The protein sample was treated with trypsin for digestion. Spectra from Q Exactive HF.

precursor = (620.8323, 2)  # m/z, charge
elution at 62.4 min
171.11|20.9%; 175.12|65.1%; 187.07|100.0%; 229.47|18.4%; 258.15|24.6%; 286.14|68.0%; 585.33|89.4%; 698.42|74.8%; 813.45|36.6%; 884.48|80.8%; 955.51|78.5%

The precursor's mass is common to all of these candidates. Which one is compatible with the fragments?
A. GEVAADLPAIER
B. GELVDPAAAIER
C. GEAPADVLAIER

GEVAADLPAIER, listed as A. Count of matched b and y ions: 8 for A, 2 for B and 2 for C.

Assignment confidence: very strong, 99%
Peaks accounted for:
171.11 int. VA
175.12 y1
187.07 b2
258.15 a3
286.14 b3
585.33 y5
698.42 y6
813.45 y7
884.48 y8
955.51 y9